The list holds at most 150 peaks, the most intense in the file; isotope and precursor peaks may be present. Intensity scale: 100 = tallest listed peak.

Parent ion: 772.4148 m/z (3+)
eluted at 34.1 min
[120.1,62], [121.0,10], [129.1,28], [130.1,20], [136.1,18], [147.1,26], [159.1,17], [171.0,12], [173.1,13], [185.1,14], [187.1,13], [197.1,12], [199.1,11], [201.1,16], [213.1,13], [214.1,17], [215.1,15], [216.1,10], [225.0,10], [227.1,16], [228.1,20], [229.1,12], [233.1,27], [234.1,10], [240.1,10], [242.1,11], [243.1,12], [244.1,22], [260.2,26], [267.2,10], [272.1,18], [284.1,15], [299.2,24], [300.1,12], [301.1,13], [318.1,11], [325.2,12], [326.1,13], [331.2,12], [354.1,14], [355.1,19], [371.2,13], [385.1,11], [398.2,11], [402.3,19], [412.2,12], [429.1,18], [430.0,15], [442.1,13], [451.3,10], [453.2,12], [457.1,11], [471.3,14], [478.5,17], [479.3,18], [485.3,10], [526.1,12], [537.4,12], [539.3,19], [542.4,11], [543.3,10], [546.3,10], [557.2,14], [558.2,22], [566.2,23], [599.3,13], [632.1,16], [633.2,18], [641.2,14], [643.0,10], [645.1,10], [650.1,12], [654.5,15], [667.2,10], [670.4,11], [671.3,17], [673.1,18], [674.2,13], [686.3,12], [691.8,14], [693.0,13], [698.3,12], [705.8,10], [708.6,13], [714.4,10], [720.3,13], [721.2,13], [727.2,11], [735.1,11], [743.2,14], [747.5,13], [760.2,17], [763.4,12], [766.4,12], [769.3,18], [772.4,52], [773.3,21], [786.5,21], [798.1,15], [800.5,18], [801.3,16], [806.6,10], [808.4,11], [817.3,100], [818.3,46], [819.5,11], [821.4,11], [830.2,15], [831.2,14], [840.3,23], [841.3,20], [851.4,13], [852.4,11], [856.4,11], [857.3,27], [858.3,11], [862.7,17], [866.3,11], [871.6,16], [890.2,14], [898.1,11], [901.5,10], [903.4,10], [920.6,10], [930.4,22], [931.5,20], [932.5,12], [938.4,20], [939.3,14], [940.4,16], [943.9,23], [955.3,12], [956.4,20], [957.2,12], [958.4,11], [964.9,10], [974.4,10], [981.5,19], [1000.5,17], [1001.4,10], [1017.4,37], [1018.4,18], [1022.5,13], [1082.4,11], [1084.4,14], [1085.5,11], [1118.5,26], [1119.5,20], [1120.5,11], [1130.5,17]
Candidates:
- LANMNEIAVQLTSLGQTEAALK (confidence 0.99)
Modifications: none
Formula: C99H171N27O34S
Calculated monoisotopic mass: 2314.2202 Da
Precursor mass error: +1.0 ppm
Intensity explained: 22%
Backbone bonds with an ion: 15 of 21
Protein: Spectrin alpha chain (alpha-Spec, P13395)
Protein positions: 1130-1151
Order not fixed by the main ion series: L1-A2, M4-A8, T17-E18
Peak annotations:
147.1: y(1)
185.1: b(2)
260.2: y(2)
299.2: b(3)
331.2: y(3)
402.3: y(4)
599.3: b(11)(2+)
632.1: y(6)
760.2: y(7)
817.3: y(8)
818.3: y(8)+i
857.3: b(8)
858.3: b(8)+i
930.4: y(9)
956.4: b(9)
957.2: b(9)+i
1017.4: y(10)
1018.4: y(10)+i
1084.4: b(10)
1085.5: b(10)+i
1118.5: y(11)
1119.5: y(11)+i

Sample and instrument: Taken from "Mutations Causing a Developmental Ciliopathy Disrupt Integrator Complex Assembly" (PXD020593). The study's record names Drosophila melanogaster and Homo sapiens. Digestion of the proteins employed trypsin. The instrument was Orbitrap Fusion. Fragment m/z values are accurate only to about 0.5.